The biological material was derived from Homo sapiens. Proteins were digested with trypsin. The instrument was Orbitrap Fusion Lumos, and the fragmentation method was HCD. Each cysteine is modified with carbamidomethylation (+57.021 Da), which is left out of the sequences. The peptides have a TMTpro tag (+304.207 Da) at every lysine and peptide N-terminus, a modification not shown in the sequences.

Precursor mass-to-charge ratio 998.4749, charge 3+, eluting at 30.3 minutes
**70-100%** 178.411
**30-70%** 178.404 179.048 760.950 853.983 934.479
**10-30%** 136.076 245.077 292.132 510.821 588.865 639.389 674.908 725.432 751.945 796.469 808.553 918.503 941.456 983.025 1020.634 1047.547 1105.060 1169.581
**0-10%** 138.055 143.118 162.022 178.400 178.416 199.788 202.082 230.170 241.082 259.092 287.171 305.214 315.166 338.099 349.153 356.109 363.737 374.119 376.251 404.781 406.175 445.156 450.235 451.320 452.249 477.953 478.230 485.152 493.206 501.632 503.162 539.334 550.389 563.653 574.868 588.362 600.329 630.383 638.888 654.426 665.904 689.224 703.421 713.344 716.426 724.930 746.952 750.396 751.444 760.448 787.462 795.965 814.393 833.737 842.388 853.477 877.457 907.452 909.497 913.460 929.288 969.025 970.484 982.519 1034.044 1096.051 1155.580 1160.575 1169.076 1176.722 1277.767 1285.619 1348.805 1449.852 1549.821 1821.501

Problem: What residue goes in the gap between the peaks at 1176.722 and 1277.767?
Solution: The interval measures 101.045 and matches threonine (T), residue mass 101.048.

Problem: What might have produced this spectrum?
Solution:
  AKPDGVTATAADEEEDEYSGGLC (prob. 99%)

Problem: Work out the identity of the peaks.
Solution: y1+ (179.048), y2+ (292.132), y3+ (349.153), y4+ (406.175), y5+ (493.206), b1+ (376.251), b2+ (808.553), b2++ (404.781), b4+ (1020.634), b4++ (510.821), b5++ (539.334), b6+ (1176.722), b6++ (588.865), b7+ (1277.767), b7++ (639.389), b8+ (1348.805), b8++ (674.908), b9+ (1449.852), b9++ (725.432), b10++ (760.950), b11++ (796.469), b12++ (853.983), b13++ (918.503), b14++ (983.025), b15++ (1047.547), b16++ (1105.060), b17++ (1169.581), b7-H2O++ (630.383), b8-H2O++ (665.904), b9-H2O++ (716.426), b10-H2O++ (751.945), b11-H2O++ (787.462), b13-H2O++ (909.497), b16-H2O++ (1096.051), b17-H2O++ (1160.575), b19-H2O++ (1285.619), int. SGG (202.082), int. EE-H2O (241.082), int. DE (245.077), int. EE (259.092), int. ATAA (315.166), int. DEE-H2O (356.109), int. DEE (374.119), int. ADEE (445.156), int. DEEE (503.162), imm. Y (136.076), tag ion (305.214)